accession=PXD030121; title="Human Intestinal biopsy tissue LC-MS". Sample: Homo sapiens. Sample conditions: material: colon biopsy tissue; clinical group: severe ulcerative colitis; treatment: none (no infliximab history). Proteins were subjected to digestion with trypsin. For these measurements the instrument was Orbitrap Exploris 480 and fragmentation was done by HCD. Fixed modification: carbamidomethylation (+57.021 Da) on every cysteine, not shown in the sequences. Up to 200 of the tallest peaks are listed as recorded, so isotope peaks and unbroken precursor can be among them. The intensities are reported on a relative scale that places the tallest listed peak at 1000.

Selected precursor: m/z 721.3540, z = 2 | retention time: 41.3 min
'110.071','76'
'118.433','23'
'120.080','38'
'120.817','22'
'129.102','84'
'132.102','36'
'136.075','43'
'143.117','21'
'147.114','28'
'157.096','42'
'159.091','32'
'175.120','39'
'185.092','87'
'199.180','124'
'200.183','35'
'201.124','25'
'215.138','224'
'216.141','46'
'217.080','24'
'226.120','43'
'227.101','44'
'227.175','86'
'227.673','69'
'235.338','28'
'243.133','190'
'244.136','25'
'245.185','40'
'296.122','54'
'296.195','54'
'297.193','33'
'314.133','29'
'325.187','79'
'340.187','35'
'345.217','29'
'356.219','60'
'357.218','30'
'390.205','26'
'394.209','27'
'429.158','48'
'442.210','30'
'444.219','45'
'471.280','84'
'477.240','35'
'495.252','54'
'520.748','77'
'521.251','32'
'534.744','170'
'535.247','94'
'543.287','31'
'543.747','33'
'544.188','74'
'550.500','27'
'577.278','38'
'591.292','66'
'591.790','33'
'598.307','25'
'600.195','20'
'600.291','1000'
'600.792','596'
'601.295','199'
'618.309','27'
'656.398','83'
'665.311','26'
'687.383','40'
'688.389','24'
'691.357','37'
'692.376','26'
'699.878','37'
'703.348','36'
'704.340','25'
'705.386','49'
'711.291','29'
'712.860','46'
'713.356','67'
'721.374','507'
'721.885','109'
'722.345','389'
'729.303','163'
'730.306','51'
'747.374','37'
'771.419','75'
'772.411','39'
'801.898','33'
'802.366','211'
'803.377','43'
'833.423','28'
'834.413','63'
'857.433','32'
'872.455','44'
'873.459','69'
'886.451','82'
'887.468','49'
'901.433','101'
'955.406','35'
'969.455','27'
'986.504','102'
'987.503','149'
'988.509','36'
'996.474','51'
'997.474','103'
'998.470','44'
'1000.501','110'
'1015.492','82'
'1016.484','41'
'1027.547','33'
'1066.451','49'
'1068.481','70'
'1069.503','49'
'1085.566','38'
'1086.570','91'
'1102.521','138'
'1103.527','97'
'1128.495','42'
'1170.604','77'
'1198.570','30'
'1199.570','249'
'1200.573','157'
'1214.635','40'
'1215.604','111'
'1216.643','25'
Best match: LEPSEDDGKPELL, probability 0.99
Modifications: none
Elemental formula: C62H100N14O25
Calculated monoisotopic mass: 1440.6984 Da
Share of listed intensity explained: 46%
Protein's organism: Homo sapiens
Cleavage: one end was not made by the enzyme
Fragment annotation: 132.102 (y1) | 215.138 (a2) | 216.141 (a2 isotope) | 227.175 (y2-H2O) | 243.133 (b2) | 244.136 (b2 isotope) | 245.185 (y2) | 296.122 (internal EPS-H2O) | 314.133 (internal EPS) | 340.187 (b3) | 356.219 (y3-H2O) | 429.158 (internal PSED) | 471.280 (y4) | 534.744 (b10++) | 535.247 (b10++ isotope) | 544.188 (internal PSEDD) | 591.292 (y11-H2O++) | 591.790 (y11-H2O++ isotope) | 600.291 (y11++) | 600.792 (y11++ isotope) | 601.295 (y11++ 2nd isotope) | 656.398 (y6) | 771.419 (y7) | 886.451 (y8) | 997.474 (y9-H2O) | 998.470 (y9-H2O isotope) | 1015.492 (y9) | 1068.481 (b10) | 1102.521 (y10) | 1103.527 (y10 isotope) | 1199.570 (y11) | 1200.573 (y11 isotope)